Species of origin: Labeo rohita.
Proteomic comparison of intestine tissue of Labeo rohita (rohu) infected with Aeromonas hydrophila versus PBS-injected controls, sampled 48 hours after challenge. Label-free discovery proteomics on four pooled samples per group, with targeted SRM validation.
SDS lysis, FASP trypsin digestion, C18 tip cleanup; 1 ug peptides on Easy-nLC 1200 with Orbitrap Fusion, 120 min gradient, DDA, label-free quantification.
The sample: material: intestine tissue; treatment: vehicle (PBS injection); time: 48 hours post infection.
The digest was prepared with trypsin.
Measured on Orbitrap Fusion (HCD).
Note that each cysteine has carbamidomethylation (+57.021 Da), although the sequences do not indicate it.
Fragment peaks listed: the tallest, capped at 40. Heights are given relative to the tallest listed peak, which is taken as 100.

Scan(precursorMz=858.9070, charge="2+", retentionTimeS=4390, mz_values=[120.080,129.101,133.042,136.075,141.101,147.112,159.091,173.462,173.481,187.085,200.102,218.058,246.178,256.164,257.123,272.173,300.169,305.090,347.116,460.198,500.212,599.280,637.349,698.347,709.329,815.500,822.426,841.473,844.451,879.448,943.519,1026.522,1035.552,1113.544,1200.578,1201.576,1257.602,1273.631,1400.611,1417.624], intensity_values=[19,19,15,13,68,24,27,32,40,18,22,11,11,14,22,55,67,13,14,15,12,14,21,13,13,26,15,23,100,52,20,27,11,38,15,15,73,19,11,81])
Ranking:
#1 IWCGSSFGGQTEFLK - 99%
Theoretical neutral mass: 1715.7977 Da; Matched intensity: 56%; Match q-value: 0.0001; Measured neutral mass: 1715.799 Da; Residues whose order the peaks leave open: I1-W2, G9-Q10, T11-L14
Assignments: [(1417.624, "y13+"), (1257.602, "y12+"), (300.169, "b2+"), (272.173, "a2+"), (879.448, "y8+"), (1113.544, "y10+"), (159.091, "immonium W"), (1026.522, "y9+"), (147.112, "y1+"), (637.349, "y5+"), (129.101, "y1-H2O+"), (120.080, "immonium F"), (822.426, "y7+"), (133.042, "immonium C(cam)"), (1201.576, "y11+ isotope"), (1200.578, "y11+"), (460.198, "b3+"), (347.116, "int. WC"), (305.090, "int. CGS"), (218.058, "int. CG"), (1400.611, "y13-NH3+")]